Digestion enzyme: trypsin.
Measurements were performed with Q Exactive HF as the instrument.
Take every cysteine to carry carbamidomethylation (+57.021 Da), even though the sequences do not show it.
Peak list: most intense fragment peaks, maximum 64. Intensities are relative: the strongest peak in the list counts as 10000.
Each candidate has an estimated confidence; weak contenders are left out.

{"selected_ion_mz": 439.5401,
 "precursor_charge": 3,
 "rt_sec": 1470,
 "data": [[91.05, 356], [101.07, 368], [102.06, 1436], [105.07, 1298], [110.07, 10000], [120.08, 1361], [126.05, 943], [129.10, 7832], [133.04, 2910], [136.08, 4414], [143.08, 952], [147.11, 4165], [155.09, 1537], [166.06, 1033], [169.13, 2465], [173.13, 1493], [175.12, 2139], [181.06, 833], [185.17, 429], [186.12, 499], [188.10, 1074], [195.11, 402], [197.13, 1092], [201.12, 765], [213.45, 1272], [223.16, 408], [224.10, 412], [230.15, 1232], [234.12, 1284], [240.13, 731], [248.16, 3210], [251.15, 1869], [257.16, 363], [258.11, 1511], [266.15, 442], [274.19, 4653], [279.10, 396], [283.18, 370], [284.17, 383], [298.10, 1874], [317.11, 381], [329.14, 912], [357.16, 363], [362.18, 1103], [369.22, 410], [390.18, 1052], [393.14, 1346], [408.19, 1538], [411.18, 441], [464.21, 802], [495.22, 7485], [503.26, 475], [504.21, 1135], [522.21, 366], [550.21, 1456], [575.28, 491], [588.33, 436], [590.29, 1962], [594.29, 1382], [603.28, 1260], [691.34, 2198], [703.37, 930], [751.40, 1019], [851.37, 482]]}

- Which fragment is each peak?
  imm H (110.07), y1-H2O (129.10), imm C(cam) (133.04), y1 (147.11), a2 (188.10), y2-H2O (230.15), y2 (248.16), internal-CPV (357.16), y3-H2O (390.18), y3 (408.19), internal-LHC (411.18), y4 (495.22), y5 (594.29), y6 (691.34), y7 (851.37)

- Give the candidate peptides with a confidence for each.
  * NTLHCPVSCTK	99%

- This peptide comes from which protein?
  Phosphoacetylglucosamine mutase (PCM1, P38628), residues 364 to 374.